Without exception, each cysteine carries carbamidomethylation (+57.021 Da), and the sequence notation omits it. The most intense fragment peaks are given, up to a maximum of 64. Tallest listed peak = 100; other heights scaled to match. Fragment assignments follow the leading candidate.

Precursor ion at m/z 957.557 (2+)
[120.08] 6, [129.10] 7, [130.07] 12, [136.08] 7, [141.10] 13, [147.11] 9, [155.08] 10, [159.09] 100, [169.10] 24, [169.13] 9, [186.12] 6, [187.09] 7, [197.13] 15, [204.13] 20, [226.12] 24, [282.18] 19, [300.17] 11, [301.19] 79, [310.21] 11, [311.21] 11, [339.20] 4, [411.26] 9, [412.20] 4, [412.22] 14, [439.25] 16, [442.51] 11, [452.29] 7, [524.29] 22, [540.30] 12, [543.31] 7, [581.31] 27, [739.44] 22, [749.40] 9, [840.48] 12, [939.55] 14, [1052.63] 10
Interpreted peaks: 147.11 is y1, 204.13 is y2, 301.19 is y3, 543.31 is y5, 739.44 is y7, 840.48 is y8, 939.55 is y9, 1052.63 is y10, 524.29 is b4, 581.31 is b5, 749.40 is b7, 129.10 is y1-H2O, 186.12 is y2-H2O, 412.22 is y4-H2O, 197.13 is a2, 310.21 is a3, 141.10 is internal PA-CO, 155.08 is internal GP, 169.10 is internal PA, 226.12 is internal GPA, 282.18 is internal PAL, 300.17 is internal LW, 339.20 is internal GPAL, 411.26 is internal LVTP, 412.20 is internal WGPA, 439.25 is internal PVLE, 159.09 is immonium W
Best candidate: [Gln->pyro-Glu]-QLLWGPALLVTPVLEPGK
Assignment confidence: 0.99
Modifications: cyclisation to pyroglutamate on the N-terminus
Calculated mass: 1913.1026 Da
Bond coverage: 11 of 17
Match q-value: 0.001
From protein: Lysosomal alpha-glucosidase (Gaa, A6HL76)
Organism: Rattus norvegicus
Neutral mass: 1913.099 Da

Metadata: The material is from Rattus norvegicus. Sample details: method: nanoLC-MS/MS, data-dependent acquisition, label-free. The protease here was trypsin.